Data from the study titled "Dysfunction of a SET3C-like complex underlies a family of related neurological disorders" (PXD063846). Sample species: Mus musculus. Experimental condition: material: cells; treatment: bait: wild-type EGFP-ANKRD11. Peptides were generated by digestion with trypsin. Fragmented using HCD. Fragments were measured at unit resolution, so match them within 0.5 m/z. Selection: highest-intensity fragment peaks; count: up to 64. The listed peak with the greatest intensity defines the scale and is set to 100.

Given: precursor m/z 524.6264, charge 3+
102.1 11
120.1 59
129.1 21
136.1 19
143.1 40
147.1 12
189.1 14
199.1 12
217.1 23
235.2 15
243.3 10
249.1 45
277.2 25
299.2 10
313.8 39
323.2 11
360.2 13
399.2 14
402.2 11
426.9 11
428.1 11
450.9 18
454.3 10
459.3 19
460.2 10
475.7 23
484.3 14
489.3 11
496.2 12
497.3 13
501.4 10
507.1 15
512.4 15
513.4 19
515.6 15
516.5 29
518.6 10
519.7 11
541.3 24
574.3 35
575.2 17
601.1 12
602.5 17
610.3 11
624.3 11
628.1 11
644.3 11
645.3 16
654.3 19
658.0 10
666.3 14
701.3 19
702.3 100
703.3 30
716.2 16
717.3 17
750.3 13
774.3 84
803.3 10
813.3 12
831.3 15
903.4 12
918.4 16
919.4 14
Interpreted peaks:
147.1 → y1
360.2 → y3
459.3 → y4
574.3 → y5
645.3 → y6
323.2 → y6(2+)
702.3 → y7
831.3 → y8
918.4 → y9
516.5 → y10(2+)
701.3 → y13(2+)
299.2 → b2
428.1 → b3
541.3 → b4
654.3 → b5
143.1 → a1
518.6 → precursor-H2O(3+)
575.2 → y5 M+1
703.3 → y7 M+1
Peptide call: (cam)-IKELISEGADVNVK (about even) / IK(cam)ELISEGADVNVK (less likely)
Same sequence; the site is what is uncertain.
Taxon: Mus musculus; Precursor neutral mass: 1570.857 Da